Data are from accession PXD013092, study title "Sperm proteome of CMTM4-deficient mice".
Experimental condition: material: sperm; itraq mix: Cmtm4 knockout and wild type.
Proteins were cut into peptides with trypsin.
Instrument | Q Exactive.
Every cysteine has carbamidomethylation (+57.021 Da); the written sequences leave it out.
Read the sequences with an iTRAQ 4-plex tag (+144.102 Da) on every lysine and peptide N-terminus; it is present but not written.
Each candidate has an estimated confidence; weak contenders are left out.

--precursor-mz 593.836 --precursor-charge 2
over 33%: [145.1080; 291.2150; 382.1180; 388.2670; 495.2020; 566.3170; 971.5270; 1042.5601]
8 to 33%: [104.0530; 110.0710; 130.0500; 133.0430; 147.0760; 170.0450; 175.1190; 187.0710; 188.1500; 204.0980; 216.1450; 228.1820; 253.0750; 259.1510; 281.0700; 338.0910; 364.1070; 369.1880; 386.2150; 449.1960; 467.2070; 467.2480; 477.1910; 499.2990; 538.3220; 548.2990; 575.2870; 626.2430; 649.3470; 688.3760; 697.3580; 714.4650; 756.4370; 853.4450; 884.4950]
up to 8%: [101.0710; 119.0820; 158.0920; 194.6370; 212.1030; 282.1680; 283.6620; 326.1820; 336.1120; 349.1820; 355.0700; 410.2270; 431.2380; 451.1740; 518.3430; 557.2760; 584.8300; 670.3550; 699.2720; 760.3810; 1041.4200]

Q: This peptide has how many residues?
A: 11 residues.

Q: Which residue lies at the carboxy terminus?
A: Arginine, written R.

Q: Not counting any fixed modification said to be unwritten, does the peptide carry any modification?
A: No, none.

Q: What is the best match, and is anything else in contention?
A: {"ASQGSLLPGGR": "secure, 99%"}

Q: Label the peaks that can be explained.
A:
mz,ion
101.0710,Q immonium
145.1080,whole tag
158.0920,y1-NH3+
175.1190,y1+
188.1500,a1+
212.1030,PGG internal
216.1450,b1+
369.1880,y4-NH3+
386.2150,y4+
431.2380,b3+
499.2990,y5+
557.2760,b5-H2O+
575.2870,b5+
584.8300,prec-H2O++
688.3760,b6+
756.4370,y8+
884.4950,y9+
971.5270,y10+